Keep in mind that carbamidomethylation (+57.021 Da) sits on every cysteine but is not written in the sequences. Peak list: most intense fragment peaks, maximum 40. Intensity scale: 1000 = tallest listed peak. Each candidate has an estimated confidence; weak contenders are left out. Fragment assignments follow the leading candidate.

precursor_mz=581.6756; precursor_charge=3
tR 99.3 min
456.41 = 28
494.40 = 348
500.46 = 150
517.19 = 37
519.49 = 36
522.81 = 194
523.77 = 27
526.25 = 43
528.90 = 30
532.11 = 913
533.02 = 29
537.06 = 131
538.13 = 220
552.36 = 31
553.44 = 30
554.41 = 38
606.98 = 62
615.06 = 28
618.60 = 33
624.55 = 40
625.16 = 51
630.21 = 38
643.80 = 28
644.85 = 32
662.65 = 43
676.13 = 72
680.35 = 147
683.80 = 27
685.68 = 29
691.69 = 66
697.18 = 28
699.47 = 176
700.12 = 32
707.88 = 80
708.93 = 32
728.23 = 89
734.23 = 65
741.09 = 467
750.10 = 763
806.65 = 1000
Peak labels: 500.46: b14+++, 538.13: b15+++, 699.47: b13++, 741.09: b14-H2O++, 750.10: b14++, 806.65: b15++
Top hit: DLARSIVRTSLGQTLL - 90%
Mods: none; Formula: C75H135N23O24; Monoisotopic mass: 1742.0050 Da; Error: -0.0 ppm; Bonds covered: 3 of 15; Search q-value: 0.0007; Protein: Arginase (aru1, Q10066); Organism: Schizosaccharomyces pombe

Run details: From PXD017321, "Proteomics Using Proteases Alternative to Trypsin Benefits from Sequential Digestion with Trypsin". The origin of the sample is Schizosaccharomyces pombe OY26. Conditions of this sample: strain: oy26; material: whole cell lysate; extract: in-gel digest with AspN. Proteins were subjected to digestion with Asp-N. Spectra from LTQ Orbitrap Elite, fragmentation method CID. Expect fragment mass errors of up to 0.5 m/z.